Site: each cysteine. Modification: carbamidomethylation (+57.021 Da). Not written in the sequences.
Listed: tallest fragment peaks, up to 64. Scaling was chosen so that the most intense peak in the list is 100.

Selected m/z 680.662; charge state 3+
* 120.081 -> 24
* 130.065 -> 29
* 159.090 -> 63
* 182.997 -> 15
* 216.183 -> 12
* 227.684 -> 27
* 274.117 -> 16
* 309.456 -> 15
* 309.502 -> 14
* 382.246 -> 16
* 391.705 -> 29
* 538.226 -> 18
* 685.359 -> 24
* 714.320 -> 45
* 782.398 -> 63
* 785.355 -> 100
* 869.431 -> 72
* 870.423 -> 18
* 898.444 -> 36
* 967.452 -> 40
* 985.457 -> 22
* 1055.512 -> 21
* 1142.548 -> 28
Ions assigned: 382.246 y3, 685.359 y6, 782.398 y7, 391.705 y7 2+, 869.431 y8, 1055.512 y9, 1142.548 y10, 714.320 b7, 785.355 b8, 898.444 b9, 985.457 b10, 967.452 b10-H2O, 274.117 SW internal, 538.226 PDSTH internal, 159.090 immonium W
Best match: AHDGGIYAISWSPDSTHLL
Reliability: highly likely
Close rivals: none
Elemental formula: C92H134N24O29; Calculated monoisotopic mass: 2038.9749 Da; Intensity explained: 79%; Bonds covered: 8 of 18; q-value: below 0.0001; From protein: WD repeat-containing protein 1 (WDR1, O75083); Measured neutral mass: 2038.964 Da; Stretches of unproven order: A1-Y7, D14-T16, H17-L19

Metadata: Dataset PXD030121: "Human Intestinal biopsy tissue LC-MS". The sample comes from Homo sapiens. Conditions of this sample: material: colon biopsy tissue; clinical group: severe ulcerative colitis; treatment: none (no infliximab history). Digestion enzyme: trypsin. Which instrument and fragmentation? Orbitrap Exploris 480 and HCD.